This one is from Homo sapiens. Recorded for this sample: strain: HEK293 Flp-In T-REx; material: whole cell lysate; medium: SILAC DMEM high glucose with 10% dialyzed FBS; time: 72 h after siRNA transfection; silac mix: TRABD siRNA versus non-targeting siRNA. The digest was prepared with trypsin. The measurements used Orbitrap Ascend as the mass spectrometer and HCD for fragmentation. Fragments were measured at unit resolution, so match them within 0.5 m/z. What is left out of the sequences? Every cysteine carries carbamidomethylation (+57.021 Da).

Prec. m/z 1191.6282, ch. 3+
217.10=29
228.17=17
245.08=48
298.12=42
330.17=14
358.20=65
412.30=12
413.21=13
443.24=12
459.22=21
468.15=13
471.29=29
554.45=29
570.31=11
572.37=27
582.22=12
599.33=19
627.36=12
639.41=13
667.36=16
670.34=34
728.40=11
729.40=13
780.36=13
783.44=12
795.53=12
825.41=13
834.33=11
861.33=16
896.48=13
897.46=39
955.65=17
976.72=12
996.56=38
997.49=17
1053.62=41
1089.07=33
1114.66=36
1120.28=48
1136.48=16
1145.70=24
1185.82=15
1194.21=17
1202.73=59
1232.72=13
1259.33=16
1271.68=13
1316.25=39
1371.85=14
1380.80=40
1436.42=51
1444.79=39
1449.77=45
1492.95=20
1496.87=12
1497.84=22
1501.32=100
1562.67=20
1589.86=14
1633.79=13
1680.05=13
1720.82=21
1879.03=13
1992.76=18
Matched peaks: {"1501.32": "y28++", "1202.73": "y23++", "1120.28": "y31+++", "1449.77": "y13", "298.12": "y2", "1053.62": "y20++", "1380.80": "y26++", "1316.25": "y25++", "1444.79": "y27++", "897.46": "y8", "996.56": "y9", "670.34": "y6", "1089.07": "y21++", "572.37": "b5", "1145.70": "y22++", "1720.82": "y16", "459.22": "b4", "1562.67": "y14", "997.49": "y9 isotope", "861.33": "y16++", "667.36": "b6-H2O", "1259.33": "y24++", "1185.82": "parent-H2O+++", "1371.85": "y26-H2O++", "1633.79": "y15", "1879.03": "y18", "1680.05": "y31++", "896.48": "y17++", "413.21": "y3", "1232.72": "y11", "783.44": "y7", "795.53": "b7-H2O", "627.36": "y18+++"}
Top candidate: LTPFIIQENLNLALNSASAIGCHVVNIGAEDLR(+10.01), 99%
PTMs: a heavy SILAC label on R33
Chemical formula: C150[13C]6H256N40[15N]4O49S
Theoretical neutral mass: 3571.8696 Da
Mass error: -1.9 ppm
Explained intensity: 59%
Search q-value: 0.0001
Protein: Plastin-3 (PLS3, P13797)
Protein positions: 188-220
Protein's organism: Homo sapiens